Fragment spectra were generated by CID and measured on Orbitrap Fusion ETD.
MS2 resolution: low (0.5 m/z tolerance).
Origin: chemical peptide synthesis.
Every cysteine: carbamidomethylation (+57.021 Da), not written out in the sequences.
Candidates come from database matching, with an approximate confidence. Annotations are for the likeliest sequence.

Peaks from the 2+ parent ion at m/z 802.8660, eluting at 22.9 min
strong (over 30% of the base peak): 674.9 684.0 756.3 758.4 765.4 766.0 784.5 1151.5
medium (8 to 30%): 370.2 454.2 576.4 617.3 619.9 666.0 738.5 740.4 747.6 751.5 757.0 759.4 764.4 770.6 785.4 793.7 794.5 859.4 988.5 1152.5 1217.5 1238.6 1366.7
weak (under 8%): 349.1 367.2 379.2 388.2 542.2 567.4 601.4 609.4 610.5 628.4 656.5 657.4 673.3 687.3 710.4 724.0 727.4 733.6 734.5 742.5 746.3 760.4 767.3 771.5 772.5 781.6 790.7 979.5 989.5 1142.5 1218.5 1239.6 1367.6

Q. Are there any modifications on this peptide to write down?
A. Yes, namely oxidation on M8.

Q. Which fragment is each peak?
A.
349.1	y3-18
367.2	y3
370.2	b5-18
388.2	b5
454.2	y4
576.4	b11(2+)
609.4	y10(2+)
617.3	y5
619.9	b12(2+)
673.3	y12(2+)
684.0	b13(2+)
724.0	y13(2+)
746.3	y6
765.4	b14(2+) or y14-18(2+)
793.7	p-18(2+)
859.4	b9
988.5	b10
989.5	b10 M+1
1151.5	b11
1152.5	b11 M+1
1217.5	y10
1218.5	y10 M+1
1238.6	b12
1239.6	b12 M+1
1366.7	b13
1367.6	b13 M+1

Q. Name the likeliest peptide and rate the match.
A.
#1 GTTGAPKM(ox)VEYSQYG | 99%

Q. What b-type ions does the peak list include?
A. b5, b9, b10, b11, b12 and b13.

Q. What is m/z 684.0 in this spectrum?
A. m/z 684.0 is b13(2+): the first 13 residues (GTTGAPKMVEYSQ), charge 2+.